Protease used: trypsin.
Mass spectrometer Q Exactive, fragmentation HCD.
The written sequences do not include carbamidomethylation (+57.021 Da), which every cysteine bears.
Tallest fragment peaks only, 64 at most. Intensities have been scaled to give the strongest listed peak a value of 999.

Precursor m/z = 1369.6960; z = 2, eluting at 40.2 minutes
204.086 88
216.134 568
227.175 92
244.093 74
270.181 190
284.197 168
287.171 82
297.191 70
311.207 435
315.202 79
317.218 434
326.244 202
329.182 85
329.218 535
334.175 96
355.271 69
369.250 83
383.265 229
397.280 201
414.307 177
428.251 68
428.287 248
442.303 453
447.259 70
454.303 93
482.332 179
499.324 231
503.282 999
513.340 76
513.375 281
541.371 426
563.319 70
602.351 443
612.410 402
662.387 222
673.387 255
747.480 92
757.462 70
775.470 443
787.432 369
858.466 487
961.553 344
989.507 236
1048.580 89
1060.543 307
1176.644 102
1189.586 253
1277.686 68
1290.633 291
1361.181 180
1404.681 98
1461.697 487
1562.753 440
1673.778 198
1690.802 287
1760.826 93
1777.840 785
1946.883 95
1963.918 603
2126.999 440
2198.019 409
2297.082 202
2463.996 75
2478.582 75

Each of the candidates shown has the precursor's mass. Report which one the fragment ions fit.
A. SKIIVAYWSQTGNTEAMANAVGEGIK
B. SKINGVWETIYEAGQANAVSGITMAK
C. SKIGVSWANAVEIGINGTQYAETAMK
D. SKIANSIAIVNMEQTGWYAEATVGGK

Candidate A, SKIIVAYWSQTGNTEAMANAVGEGIK.

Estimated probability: 0.99
What each peak is:
- b2, 216.134
- int(II), 227.175
- int(GEG), 244.093
- int(IVA), 284.197
- b3-H2O, 311.207
- y3, 317.218
- int(IIV), 326.244
- b3, 329.218
- int(VAY), 334.175
- int(KII), 355.271
- int(IIVA), 397.280
- a4, 414.307
- y4-H2O, 428.251
- b4, 442.303
- int(IVAY), 447.259
- y5, 503.282
- a5, 513.375
- b5, 541.371
- y6, 602.351
- b6, 612.410
- y7, 673.387
- a7, 747.480
- b7-H2O, 757.462
- b7, 775.470
- y8, 787.432
- y9, 858.466
- b8, 961.553
- y10, 989.507
- b9, 1048.580
- y11, 1060.543
- b10, 1176.644
- y12, 1189.586
- b11, 1277.686
- y13, 1290.633
- precursor-NH3^2, 1361.181
- y14, 1404.681
- y15, 1461.697
- y16, 1562.753
- y17-NH3, 1673.778
- y17, 1690.802
- y18-NH3, 1760.826
- y18, 1777.840
- y19-NH3, 1946.883
- y19, 1963.918
- y20, 2126.999
- y21, 2198.019
- y22, 2297.082